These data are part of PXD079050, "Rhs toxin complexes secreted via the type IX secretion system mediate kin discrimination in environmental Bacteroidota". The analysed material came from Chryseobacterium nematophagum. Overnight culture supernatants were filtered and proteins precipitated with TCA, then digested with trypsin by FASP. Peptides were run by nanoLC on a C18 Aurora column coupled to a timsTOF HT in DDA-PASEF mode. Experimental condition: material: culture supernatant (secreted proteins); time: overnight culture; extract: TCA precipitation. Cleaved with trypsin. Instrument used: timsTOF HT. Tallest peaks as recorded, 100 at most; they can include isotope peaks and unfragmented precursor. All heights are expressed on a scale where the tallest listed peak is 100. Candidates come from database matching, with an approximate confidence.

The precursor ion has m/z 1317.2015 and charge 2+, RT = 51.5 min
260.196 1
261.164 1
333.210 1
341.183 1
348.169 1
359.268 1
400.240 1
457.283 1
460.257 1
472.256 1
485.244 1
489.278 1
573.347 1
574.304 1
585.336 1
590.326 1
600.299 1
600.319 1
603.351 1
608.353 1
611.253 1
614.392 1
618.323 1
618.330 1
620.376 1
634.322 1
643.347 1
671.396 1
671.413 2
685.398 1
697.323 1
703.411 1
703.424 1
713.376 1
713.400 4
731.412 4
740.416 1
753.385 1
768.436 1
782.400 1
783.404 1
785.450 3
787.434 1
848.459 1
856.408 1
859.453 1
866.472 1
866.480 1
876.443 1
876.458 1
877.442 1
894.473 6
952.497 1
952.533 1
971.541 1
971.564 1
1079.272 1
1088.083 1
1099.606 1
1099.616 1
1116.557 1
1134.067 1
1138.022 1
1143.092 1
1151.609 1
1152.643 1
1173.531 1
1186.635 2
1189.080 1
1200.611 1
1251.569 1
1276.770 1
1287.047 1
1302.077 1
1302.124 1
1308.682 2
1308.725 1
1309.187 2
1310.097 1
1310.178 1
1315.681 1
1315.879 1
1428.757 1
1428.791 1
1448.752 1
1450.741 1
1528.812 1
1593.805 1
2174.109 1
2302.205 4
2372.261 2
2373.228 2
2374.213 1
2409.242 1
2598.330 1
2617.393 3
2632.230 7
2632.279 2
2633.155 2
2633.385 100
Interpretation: FLAQGTIYPDVIESQSVNGPSAVIK
Confidence: 90%
Mods: none; Chemical formula: C119H189N29O38; Share of listed intensity explained: 79%; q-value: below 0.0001; Observed mass: 2632.388 Da
Marked peaks: 260.196 [y2]; 359.268 [y3]; 614.392 [y6]; 671.413 [y7]; 785.450 [y8]; 971.564 [y10]; 1099.616 [y11]; 1186.635 [y12]; 1428.757 [y14]; 2174.109 [y21]; 2302.205 [y22]; 1151.609 [y22++]; 2373.228 [y23]; 261.164 [b2]; 460.257 [b4]; 618.330 [b6]; 731.412 [b7]; 894.473 [b8]; 768.436 [y8-NH3]; 1143.092 [y22-NH3++]; 600.319 [b6-H2O]; 713.400 [b7-H2O]; 876.458 [b8-H2O]; 703.411 [a7]; 866.480 [a8]; 1308.682 [precursor-NH3++]; 2633.385 [precursor]; 1309.187 [precursor-NH3++ M+1]; 2374.213 [y23 M+1]